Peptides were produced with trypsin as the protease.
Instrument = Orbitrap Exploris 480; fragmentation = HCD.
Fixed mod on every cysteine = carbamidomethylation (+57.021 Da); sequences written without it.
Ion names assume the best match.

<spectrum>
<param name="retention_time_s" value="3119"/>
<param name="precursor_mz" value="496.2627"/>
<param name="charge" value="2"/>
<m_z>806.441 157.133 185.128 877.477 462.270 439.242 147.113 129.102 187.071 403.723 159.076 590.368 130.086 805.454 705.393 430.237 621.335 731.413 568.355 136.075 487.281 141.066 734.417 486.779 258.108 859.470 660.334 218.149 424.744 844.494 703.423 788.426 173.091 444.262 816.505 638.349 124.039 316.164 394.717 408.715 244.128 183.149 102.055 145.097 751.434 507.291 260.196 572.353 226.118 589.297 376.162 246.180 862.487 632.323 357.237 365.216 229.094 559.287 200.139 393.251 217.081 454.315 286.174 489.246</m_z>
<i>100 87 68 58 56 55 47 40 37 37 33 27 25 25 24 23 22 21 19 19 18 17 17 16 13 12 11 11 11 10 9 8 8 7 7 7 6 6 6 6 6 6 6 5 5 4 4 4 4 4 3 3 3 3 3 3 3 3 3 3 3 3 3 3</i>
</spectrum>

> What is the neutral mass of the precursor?
Mass (neutral) 990.511 Da, computed as (m/z − 1.00728) × 2.

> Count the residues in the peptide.
The peptide is 9 residues long.

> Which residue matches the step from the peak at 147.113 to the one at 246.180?
The spacing comes out at 99.067. That corresponds to valine (V), residue mass 99.068.

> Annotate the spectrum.
immonium E at 102.055 | y1-18 at 129.102 | y1-17 at 130.086 | y1 at 147.113 | a2 at 159.076 | b2 at 187.071 | y2 at 246.180 | b3 at 258.108 | int NNF at 376.162 | y3 at 393.251 | y7-17(2+) at 394.717 | int LNNF at 489.246 | y4 at 507.291 | y5 at 621.335 | y6 at 734.417 | y7-17 at 788.426 | y7 at 805.454

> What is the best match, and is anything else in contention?
GEALNNFVK
Confidence: 0.99

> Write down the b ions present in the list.
b2 and b3.